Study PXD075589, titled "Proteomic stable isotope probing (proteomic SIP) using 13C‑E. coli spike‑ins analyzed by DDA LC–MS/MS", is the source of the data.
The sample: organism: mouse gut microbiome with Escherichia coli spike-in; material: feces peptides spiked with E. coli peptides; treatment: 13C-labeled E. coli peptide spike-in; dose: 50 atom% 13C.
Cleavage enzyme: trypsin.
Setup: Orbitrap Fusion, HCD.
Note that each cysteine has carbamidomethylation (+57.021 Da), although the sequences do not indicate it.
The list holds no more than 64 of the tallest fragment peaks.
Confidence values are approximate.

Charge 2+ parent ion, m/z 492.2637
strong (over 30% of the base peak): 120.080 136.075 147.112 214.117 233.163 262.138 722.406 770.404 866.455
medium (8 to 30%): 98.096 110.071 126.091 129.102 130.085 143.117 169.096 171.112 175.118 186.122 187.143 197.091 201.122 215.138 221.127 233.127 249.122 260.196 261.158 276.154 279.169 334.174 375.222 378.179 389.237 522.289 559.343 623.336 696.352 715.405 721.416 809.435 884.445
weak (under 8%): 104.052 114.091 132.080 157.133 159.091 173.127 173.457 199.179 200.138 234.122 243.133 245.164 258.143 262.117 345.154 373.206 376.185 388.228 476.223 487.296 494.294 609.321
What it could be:
- VNFTFLDK [0.99]
PTMs: none | Chemical formula: C47H70N10O13 | Monoisotopic mass: 982.5124 Da | Mass error: +0.5 ppm | Matched intensity: 39% | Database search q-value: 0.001 | Order taken from the database: none
Assigned peaks: 147.112 = y(1), 262.138 = y(2), 375.222 = y(3), 522.289 = y(4), 623.336 = y(5), 770.404 = y(6), 884.445 = y(7), 214.117 = b(2), 129.102 = y(1)-H2O, 130.085 = y(1)-NH3, 197.091 = b(2)-NH3, 186.122 = a(2), 376.185 = int FLD, 120.080 = Imm-F